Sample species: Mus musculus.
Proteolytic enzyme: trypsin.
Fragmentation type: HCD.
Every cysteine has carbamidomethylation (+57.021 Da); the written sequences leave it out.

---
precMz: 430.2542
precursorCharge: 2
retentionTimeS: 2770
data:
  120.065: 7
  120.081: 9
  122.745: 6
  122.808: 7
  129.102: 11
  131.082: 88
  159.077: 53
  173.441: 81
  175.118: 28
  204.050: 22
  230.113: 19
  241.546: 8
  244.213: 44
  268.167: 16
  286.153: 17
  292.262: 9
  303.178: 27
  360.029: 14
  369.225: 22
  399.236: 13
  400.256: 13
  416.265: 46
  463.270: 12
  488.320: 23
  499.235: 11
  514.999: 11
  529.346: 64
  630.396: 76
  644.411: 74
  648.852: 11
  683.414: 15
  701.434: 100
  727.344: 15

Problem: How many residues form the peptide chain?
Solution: The peptide is 8 residues long.

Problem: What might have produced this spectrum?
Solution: {"SAATLIQR": "very strong"}

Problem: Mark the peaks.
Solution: 175.12 is y1, 303.18 is y2, 416.27 is y3, 529.35 is y4, 630.40 is y5, 701.43 is y6, 159.08 is b2, 230.11 is b3, 286.15 is y2-NH3, 399.24 is y3-NH3, 683.41 is y6-H2O, 131.08 is a2